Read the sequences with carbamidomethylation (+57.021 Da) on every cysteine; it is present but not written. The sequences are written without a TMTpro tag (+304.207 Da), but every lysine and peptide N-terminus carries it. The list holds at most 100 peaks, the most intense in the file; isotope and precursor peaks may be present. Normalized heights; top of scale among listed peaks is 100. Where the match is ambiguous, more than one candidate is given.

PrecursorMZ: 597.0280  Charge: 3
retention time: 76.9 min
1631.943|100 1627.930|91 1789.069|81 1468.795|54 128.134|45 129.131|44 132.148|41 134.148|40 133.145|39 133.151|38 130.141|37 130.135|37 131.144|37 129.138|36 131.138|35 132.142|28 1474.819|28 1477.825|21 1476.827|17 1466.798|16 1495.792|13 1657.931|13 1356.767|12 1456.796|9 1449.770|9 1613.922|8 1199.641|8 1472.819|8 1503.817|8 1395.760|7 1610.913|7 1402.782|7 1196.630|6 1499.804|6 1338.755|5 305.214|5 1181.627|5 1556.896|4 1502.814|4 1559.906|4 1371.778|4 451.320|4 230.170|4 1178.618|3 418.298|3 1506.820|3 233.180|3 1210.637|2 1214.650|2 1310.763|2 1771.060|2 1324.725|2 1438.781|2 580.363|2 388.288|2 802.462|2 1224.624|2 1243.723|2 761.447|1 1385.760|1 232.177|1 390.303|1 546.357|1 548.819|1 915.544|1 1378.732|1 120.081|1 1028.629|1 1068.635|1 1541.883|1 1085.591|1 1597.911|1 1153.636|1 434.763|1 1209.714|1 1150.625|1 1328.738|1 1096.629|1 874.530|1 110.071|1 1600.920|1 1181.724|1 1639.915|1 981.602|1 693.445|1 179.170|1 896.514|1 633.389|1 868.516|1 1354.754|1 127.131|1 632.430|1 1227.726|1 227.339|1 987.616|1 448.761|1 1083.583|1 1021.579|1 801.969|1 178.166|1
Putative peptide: unassigned
Measured neutral mass: 1788.062 Da

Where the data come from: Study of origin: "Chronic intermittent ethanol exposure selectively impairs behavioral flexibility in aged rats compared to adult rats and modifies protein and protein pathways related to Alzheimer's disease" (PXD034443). The sample under study is from Rattus norvegicus. Recorded for this sample: material: hippocampus; time: aged (70 weeks old at start); tmt mix: ethanol gavage and water gavage rats; fraction: 12. The proteins underwent trypsin digestion. Measured on Q Exactive HF.